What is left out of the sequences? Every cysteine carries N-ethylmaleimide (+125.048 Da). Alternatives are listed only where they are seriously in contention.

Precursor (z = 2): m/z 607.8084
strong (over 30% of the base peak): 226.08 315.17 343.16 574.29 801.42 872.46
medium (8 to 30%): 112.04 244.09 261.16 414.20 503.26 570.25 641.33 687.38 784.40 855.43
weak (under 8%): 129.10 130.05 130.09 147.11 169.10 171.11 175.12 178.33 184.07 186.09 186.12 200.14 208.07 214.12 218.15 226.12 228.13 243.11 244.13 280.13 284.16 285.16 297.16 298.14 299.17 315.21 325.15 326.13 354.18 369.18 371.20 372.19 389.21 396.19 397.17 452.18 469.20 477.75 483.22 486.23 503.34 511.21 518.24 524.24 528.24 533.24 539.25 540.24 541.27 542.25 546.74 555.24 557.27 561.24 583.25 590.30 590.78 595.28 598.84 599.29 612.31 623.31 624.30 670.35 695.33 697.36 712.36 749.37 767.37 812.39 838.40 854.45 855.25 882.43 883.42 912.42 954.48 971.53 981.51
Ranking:
1) [Acetyl]-SNVANLANQNK, probability 99%
Error: -2.4 ppm | Explained intensity: 83% | Bonds covered: 10 of 10 | From protein: Small nuclear ribonucleoprotein Sm D2 (FGENESH: predicted gene_2.609, A0A061BHK0) | Location: 2-12 | Protein's organism: Rhodotorula toruloides | Neutral mass: 1213.602 Da | Order not fixed by the main ion series: none
Peak identities: 129.10 is y1-H2O | 130.05 is b1 | 130.09 is y1-NH3 | 147.11 is y1 | 171.11 is internal VA | 186.09 is internal AN | 186.12 is internal NV-CO | 200.14 is internal NL-CO | 214.12 is internal NV | 226.08 is b2-H2O | 228.13 is internal NL | 243.11 is internal NQ | 244.09 is b2 | 244.13 is y2-NH3 | 261.16 is y2 | 285.16 is internal NVA | 299.17 is internal ANL | 315.17 is a3 | 325.15 is b3-H2O | 326.13 is b3-NH3 | 343.16 is b3 | 371.20 is y3-H2O | 372.19 is y3-NH3 | 389.21 is y3 | 396.19 is b4-H2O | 397.17 is b4-NH3 | 414.20 is b4 | 477.75 is y9-NH3++ | 486.23 is y4-NH3 | 503.26 is y4 | 511.21 is b5-NH3 | 528.24 is b5 | 557.27 is y5-NH3 | 574.29 is y5 | 599.29 is precursor-NH3++ | 624.30 is b6-NH3 | 641.33 is b6 | 670.35 is y6-NH3 | 687.38 is y6 | 695.33 is b7-NH3 | 712.36 is b7 | 784.40 is y7-NH3 | 801.42 is y7 | 855.43 is y8-NH3 | 872.46 is y8 | 971.53 is y9

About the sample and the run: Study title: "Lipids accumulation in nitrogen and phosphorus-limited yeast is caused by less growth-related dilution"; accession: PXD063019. Species in the dataset: Yarrowia lipolytica and Rhodotorula toruloides. Sample details: strain: IFO0880; material: cells; method: label-free data-dependent acquisition, Orbitrap Fusion Lumos. The enzyme used for digestion was trypsin. Peptide fragmentation: HCD.